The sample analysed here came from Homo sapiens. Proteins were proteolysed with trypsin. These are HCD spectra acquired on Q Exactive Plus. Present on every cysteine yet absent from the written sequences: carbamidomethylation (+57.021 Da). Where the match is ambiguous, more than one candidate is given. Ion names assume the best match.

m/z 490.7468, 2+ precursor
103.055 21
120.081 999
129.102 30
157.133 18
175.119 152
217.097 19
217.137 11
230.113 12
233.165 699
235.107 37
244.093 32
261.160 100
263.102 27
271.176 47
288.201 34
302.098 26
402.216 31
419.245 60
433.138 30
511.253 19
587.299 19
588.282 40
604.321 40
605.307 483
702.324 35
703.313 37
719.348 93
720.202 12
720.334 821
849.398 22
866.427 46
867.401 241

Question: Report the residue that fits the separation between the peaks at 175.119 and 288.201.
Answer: Observed 113.082, residue mass 113.084, matched to leucine or isoleucine (L/I).

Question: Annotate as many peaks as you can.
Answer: 120.08 immonium F, 175.12 y1+, 233.17 a2+, 235.11 int. FD-CO, 261.16 b2+, 263.10 int. FD, 271.18 y2-NH3+, 288.20 y2+, 302.10 int. DN[Deamidated]A, 402.22 y3-NH3+, 419.25 y3+, 433.14 int. DN[Deamidated]AM, 588.28 y5-NH3+, 605.31 y5+, 702.32 y6-H2O+, 703.31 y6-NH3+, 720.33 y6+, 849.40 y7-H2O+, 867.40 y7+

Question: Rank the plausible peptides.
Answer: LFDN[Deamidated]AMLR
Conf.: fairly confident, 90%

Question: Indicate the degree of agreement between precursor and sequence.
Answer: Since the calculated m/z is 490.7471, the error works out to -0.7 ppm.

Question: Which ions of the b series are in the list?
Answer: b2.